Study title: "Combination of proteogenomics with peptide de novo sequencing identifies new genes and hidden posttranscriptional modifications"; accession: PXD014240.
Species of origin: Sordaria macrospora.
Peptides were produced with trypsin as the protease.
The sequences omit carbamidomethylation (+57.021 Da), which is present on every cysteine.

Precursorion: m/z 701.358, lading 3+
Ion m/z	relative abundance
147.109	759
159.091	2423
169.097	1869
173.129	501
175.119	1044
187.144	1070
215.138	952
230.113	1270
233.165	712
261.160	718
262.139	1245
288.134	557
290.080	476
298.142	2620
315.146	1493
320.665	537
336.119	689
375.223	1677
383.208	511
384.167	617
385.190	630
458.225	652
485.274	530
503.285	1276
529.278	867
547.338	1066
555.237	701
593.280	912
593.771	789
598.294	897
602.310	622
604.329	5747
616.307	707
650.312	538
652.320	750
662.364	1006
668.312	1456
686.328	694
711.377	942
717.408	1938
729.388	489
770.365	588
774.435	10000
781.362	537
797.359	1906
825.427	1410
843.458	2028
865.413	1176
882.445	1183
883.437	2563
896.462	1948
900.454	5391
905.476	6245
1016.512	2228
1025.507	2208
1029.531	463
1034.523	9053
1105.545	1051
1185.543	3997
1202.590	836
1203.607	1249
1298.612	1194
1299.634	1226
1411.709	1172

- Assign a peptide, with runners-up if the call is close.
    LTWQSIGNPAEMGITQLN[+0.9840]K, 99%

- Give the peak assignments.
  159.091  immonium W
169.097  PA internal
187.144  a2
215.138  b2
230.113  TQ internal
262.139  y2
288.134  TW internal
315.146  WQ internal
375.223  y3
383.208  b3-H2O
458.225  TQLN[+0.9840] internal
485.274  y4-H2O
503.285  y4
529.278  b4
598.294  b5-H2O
604.329  y5
616.307  b5
650.312  y12-NH3(2+)
711.377  b6-H2O
717.408  y6
729.388  b6
774.435  y7
882.445  b8-H2O
883.437  b8-NH3
900.454  b8
905.476  y8
1016.512  y9-H2O
1034.523  y9
1105.545  y10
1202.590  y11
1299.634  y12-NH3

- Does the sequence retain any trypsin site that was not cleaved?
  Zero missed sites.

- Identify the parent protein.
  Uncharacterized protein (SMACR_05542, A0A8S9A1P9), residues 120 to 138.

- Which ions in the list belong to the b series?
  b2, b4, b5, b6 and b8.

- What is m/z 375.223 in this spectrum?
  Ion y3 is the peak at m/z 375.223: the last 3 residues (LNK), charge 1+.